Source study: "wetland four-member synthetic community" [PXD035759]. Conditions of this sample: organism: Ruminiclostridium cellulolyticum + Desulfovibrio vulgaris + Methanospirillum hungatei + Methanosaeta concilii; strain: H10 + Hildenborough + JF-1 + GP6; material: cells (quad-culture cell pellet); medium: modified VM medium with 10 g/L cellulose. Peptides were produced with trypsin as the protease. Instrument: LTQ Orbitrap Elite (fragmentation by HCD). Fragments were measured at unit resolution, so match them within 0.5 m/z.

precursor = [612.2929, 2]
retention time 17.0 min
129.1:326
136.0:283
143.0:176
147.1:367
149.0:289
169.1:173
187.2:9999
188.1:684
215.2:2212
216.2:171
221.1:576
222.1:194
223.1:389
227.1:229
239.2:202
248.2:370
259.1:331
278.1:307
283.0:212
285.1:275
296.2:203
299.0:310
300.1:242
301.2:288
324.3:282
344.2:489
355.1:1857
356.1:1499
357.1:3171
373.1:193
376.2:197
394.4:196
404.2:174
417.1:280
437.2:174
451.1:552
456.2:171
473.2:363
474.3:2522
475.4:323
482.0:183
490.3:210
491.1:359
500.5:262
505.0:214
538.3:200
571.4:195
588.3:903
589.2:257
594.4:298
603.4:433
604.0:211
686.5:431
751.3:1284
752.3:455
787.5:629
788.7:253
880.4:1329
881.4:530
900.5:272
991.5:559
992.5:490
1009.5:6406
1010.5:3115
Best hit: TIEEYNPETK - 99%
Molecular formula: C53H82N12O21
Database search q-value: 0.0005
Species: Ruminiclostridium cellulolyticum
Observed mass: 1222.571 Da
Specificity: one end was not made by the enzyme
Peak assignments: 187.2 [a2], 1009.5 [y8], 1010.5 [y8 M+1], 474.3 [y4], 215.2 [b2], 880.4 [y7], 751.3 [y6], 588.3 [y5], 991.5 [y8-18], 881.4 [y7 M+1], 344.2 [b3], 752.3 [y6 M+1], 603.4 [parent-18^2], 248.2 [y2], 147.1 [y1], 473.2 [b4], 129.1 [y1-18], 475.4 [y4 M+1], 136.0 [immonium Y], 589.2 [y5 M+1]